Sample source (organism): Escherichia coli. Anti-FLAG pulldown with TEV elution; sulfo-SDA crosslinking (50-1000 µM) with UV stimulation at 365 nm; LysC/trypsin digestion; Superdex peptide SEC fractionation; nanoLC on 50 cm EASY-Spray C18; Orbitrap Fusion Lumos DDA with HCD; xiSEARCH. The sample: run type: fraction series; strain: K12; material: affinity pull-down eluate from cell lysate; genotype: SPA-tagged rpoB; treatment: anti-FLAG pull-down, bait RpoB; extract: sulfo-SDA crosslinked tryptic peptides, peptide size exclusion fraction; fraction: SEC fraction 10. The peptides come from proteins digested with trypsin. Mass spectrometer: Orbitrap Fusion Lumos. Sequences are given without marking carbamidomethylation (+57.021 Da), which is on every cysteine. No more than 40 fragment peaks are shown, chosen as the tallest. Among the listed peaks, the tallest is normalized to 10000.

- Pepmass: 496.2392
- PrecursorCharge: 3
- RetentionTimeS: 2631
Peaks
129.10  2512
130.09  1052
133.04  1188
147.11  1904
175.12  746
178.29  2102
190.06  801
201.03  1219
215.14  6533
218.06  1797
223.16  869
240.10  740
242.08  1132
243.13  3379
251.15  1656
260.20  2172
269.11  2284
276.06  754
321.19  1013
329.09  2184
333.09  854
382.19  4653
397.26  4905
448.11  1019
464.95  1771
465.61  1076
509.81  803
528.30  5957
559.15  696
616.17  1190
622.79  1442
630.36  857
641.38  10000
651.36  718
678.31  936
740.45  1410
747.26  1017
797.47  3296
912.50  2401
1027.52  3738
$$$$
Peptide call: IEGCDDGVIMHLK
Posterior probability: 0.99
Next best: nothing close
Modifications: only the fixed ones | Molecular formula: C62H103N17O21S2 | Precursor mass error: +0.1 ppm | Share of listed intensity explained: 82% | Bond coverage: 10 of 12 | Protein: Soluble pyridine nucleotide transhydrogenase (sthA, Q8X727) | Residues: 243-255 | Taxon: Escherichia coli
Peak labels: [(129.10, "y1-H2O"), (130.09, "y1-NH3"), (133.04, "Imm-C(cam)"), (147.11, "y1"), (190.06, "internal GC-CO"), (215.14, "a2"), (218.06, "internal GC"), (223.16, "internal HL-CO"), (243.13, "b2"), (251.15, "internal HL"), (260.20, "y2"), (269.11, "internal MH"), (276.06, "internal CD"), (321.19, "y5^2+"), (333.09, "internal GCD"), (382.19, "internal IMH"), (397.26, "y3"), (448.11, "internal GCDD"), (528.30, "y4"), (622.79, "y11^2+"), (641.38, "y5"), (678.31, "y12-H2O^2+"), (740.45, "y6"), (747.26, "b7"), (797.47, "y7"), (912.50, "y8"), (1027.52, "y9")]